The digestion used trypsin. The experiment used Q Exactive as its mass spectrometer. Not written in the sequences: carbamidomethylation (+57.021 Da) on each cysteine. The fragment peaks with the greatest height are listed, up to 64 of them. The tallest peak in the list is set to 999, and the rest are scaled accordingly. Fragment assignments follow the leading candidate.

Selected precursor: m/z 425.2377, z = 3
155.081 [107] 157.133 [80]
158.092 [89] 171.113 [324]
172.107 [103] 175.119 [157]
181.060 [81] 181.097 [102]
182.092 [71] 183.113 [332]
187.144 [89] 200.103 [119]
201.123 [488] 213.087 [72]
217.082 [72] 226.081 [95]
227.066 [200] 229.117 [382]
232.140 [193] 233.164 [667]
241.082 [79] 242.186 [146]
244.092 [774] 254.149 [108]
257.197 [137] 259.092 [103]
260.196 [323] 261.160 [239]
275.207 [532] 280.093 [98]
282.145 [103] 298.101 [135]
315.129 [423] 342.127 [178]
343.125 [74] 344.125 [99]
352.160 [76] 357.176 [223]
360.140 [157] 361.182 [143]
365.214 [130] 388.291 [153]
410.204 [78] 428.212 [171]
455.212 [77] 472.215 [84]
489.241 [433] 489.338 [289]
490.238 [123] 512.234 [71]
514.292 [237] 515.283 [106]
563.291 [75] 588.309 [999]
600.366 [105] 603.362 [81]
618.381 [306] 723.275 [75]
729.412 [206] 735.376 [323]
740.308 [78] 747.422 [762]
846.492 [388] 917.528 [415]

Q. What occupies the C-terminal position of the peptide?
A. Lysine [K].

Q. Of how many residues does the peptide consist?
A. It contains 11 residues.

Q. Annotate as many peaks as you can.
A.
* 747.422 = y6
* 275.207 = y2
* 201.123 = a2
* 315.129 = internal DQA
* 917.528 = y8
* 846.492 = y7
* 229.117 = b2
* 618.381 = y5
* 489.338 = y4
* 514.292 = y9-H2O^2
* 357.176 = b3
* 729.412 = y6-H2O
* 342.127 = internal EET-H2O
* 428.212 = b4
* 360.140 = internal EET
* 388.291 = y3
* 257.197 = y2-H2O
* 365.214 = y6-H2O^2
* 600.366 = y5-H2O
* 410.204 = b4-H2O

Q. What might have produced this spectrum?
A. LDQAVEETIKK
Chance of being right: 99%
Competing matches: none in contention

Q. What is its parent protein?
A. Skp-like protein (PA3647, Q9HXY5), residues 125 to 135.

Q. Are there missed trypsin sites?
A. 1, namely after K10.